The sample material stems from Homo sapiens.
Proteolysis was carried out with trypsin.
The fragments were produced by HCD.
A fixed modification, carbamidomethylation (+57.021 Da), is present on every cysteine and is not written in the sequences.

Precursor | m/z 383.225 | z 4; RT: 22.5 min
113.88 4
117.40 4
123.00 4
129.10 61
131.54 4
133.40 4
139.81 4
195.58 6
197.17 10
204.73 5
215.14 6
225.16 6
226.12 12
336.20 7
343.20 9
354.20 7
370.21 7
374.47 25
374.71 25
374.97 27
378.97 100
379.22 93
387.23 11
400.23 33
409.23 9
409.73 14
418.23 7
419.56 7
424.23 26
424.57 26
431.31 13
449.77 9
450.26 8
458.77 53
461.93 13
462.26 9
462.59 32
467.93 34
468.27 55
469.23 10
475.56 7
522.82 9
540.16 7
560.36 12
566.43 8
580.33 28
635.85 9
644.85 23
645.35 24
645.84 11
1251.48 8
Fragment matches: y3 (431.31) | y4 (560.36) | y6^2 (409.23) | y7^2 (458.77) | y8^2 (522.82) | y9^2 (580.33) | y9^3 (387.23) | y10^2 (644.85) | y11^3 (467.93) | b11^3 (461.93) | y1-H2O (129.10) | y5-NH3^2 (336.20) | y6-H2O^2 (400.23) | y7-H2O^2 (449.77) | y7-NH3^2 (450.26) | y10-H2O^2 (635.85) | b2-NH3 (225.16) | b3-NH3 (354.20) | b4-NH3 (469.23) | precursor-NH3^4 (378.97) | precursor-NH3^4 13C (379.22) | y11^3 13C (468.27) | y10^2 13C (645.35)
Assignment: KLEDKVEQEKRK [0.99]
PTMs: none
Elemental formula: C65H116N20O22
Theoretical neutral mass: 1528.8573 Da
Backbone bonds with an ion: 9 of 11
Source protein: GTPase IMAP family member 4 (GIMAP4, Q9NUV9)
Taxon: Homo sapiens